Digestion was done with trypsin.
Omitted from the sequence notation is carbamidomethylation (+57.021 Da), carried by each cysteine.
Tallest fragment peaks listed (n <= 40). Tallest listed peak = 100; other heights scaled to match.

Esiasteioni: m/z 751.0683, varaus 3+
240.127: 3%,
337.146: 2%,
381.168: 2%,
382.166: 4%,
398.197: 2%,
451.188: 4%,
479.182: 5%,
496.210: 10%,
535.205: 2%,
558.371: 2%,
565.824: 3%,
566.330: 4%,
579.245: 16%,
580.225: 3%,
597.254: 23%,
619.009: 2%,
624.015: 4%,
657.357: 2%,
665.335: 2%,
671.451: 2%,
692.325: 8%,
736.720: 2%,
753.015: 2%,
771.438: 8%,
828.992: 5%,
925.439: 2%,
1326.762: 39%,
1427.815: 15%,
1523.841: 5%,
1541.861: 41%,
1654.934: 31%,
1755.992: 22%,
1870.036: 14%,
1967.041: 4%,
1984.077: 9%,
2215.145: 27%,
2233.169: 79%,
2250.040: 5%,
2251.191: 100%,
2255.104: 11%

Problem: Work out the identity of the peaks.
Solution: 382.166 = b4, 479.182 = b5-NH3, 496.210 = b5, 558.371 = y5, 565.824 = y10++, 566.330 = y10++ isotope, 579.245 = b6-H2O, 580.225 = b6-NH3, 597.254 = b6, 671.451 = y6, 692.325 = b7-H2O, 771.438 = y14++, 925.439 = b9, 1326.762 = y12, 1427.815 = y13, 1523.841 = y14-H2O, 1541.861 = y14, 1654.934 = y15, 1755.992 = y16, 1870.036 = y17, 1967.041 = y18-NH3, 1984.077 = y18, 2251.191 = precursor

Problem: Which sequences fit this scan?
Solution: (pyro)-QGVNNTINTPVSDKELAALKR (confidence 99%)

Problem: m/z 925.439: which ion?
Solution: The ion observed at m/z 925.439 is b9. It represents the first 9 residues (QGVNNTINT), charge 1+.

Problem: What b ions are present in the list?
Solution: b4, b5, b6 and b9.